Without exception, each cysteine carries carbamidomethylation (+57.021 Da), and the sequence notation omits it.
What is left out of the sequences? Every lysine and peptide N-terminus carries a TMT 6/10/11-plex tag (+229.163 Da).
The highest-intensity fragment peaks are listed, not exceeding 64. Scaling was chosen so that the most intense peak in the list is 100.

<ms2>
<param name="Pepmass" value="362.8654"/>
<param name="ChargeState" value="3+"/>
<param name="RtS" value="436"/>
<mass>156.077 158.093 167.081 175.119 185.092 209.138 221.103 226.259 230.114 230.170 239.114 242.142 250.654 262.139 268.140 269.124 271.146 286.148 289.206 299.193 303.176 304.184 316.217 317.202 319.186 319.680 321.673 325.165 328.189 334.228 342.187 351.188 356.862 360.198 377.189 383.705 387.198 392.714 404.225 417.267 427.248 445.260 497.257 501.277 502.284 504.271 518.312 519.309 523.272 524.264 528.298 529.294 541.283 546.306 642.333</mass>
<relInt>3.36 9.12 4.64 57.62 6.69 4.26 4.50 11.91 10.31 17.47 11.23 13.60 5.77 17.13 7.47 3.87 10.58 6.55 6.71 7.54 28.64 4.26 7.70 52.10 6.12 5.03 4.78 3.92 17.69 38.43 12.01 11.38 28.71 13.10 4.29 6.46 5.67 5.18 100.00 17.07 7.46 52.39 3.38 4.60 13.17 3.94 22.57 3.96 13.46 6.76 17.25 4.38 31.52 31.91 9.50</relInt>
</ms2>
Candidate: SQTHTQR
Assignment confidence: 99%
Alternative assignments: none close
Modifications: only the fixed ones
Calculated mass: 1085.5781 Da
Precursor error: -3.4 ppm
Share of listed intensity explained: 74%
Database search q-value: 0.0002
From protein: Arginine/serine-rich coiled-coil protein 2 (RSRC2, Q7L4I2)
Species: Homo sapiens
Order not shown by the fragments: none
Peak identities: 404.225 [y3+], 175.119 [y1+], 445.260 [b2+], 317.202 [b1+], 546.306 [b3+], 541.283 [y4+], 356.862 [precursor-H2O+++], 303.176 [y2+], 518.312 [a3+], 230.170 [cleaved tag], 528.298 [b3-H2O+], 262.139 [y4-H2O++], 417.267 [a2+], 523.272 [y4-H2O+], 342.187 [b4++], 239.114 [internal-TH], 271.146 [y4++], 230.114 [internal-QT], 642.333 [y5+], 158.093 [y1-NH3+], 427.248 [b2-H2O+], 289.206 [a1+], 286.148 [y2-NH3+], 383.705 [b5-H2O++], 387.198 [y3-NH3+], 392.714 [b5++], 321.673 [y5++], 221.103 [internal-TH-H2O], 377.189 [y6-NH3++]

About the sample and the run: Species: Homo sapiens. Sample details: strain: SaOS-2; material: osteosarcoma cells; tmt mix: MST4 overexpression and empty vector control, three replicates each. Proteins were digested with trypsin. Data were collected with HCD fragmentation on Orbitrap Fusion.